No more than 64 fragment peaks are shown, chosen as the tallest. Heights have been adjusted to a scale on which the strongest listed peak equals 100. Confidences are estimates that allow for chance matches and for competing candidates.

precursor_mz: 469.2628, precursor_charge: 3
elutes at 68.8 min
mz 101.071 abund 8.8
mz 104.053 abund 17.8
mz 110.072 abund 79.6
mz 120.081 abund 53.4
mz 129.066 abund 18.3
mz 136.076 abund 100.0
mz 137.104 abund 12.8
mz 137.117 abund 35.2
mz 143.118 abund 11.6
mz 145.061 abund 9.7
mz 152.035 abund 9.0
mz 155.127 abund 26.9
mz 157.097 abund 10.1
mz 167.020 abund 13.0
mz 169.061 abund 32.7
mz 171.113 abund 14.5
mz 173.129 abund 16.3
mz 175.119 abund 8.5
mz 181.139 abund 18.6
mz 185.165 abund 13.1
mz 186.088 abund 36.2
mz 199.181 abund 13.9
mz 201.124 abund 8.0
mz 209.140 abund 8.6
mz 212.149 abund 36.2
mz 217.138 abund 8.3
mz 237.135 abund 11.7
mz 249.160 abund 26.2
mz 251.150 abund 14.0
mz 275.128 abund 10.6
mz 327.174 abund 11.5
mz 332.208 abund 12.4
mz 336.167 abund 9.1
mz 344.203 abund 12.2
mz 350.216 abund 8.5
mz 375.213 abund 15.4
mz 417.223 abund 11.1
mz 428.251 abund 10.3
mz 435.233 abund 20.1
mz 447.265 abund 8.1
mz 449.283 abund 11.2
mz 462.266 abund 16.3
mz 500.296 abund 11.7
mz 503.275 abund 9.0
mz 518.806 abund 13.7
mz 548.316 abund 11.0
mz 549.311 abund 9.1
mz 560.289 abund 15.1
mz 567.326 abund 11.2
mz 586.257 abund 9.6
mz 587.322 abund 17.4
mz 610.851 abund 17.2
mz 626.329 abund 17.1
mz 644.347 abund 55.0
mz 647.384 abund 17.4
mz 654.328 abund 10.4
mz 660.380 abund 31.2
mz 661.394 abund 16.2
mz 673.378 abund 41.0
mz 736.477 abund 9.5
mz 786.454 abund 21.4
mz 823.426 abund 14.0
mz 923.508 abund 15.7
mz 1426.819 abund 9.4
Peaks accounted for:
155.127: y1
212.149: y2
375.213: y3
503.275: y4
560.289: y5
673.378: y6
786.454: y7
923.508: y8
462.266: y8(2+)
518.806: y9(2+)
567.326: y10(2+)
610.851: y11(2+)
186.088: b2
626.329: b12(2+)
137.117: y1-H2O
169.061: b2-NH3
143.118: internal-LG-CO
171.113: internal-LG
251.150: internal-LH
435.233: internal-SPLH
101.071: Q immonium
110.072: H immonium
136.076: Y immonium
Rank 1: GQSPLHILGQYGK(+8.01)
Reliability: almost certain, 99%
Modifications: a heavy SILAC label on K13
Calculated monoisotopic mass: 1404.7605 Da
Explained intensity: 50%
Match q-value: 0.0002
Organism: Homo sapiens
Neutral mass: 1404.767 Da
Residues the ladder does not order: G1-Q2

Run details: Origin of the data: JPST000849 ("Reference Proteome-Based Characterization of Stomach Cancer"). Taxon: Homo sapiens. Recorded for this sample: strain: SNU-1; material: cells; health: stomach cancer; fraction: fraction 7. Enzyme: trypsin. Mass spectrometer Q Exactive, fragmentation HCD.